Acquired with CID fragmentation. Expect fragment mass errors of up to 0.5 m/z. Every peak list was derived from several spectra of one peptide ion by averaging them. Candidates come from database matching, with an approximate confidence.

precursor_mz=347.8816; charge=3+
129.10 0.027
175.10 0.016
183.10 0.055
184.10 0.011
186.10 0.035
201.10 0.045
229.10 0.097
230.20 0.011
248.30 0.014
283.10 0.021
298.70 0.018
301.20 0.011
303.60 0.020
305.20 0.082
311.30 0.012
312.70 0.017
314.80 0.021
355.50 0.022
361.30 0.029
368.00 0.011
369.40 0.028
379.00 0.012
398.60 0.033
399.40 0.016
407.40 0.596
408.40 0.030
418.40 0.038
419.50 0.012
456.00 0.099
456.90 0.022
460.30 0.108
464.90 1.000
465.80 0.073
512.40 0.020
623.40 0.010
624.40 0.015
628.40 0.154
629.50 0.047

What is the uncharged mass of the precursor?
(m/z − 1.00728) × 3 = 1040.623 Da.

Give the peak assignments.
y1-H2O 129.10; y2-H2O 186.10; a2 201.10; b2 229.10; y3 305.20; y6²⁺ 314.80; b7²⁺ 369.40; y8²⁺ 407.40; y4 418.40; y4+i 419.50; y9-H2O²⁺ 456.00; y9²⁺ 464.90; y6 628.40; y6+i 629.50

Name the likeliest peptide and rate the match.
LDGKPLLTGK (0.99)

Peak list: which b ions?
b2 and b7.

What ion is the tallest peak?
The signal at m/z 464.90 corresponds to y9²⁺, namely the last 9 residues (DGKPLLTGK), charge 2+.

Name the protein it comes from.
Glutaredoxin 2 (grxB, P0AC59), residues 72 to 81.

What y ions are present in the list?
y3, y4, y6, y8 and y9.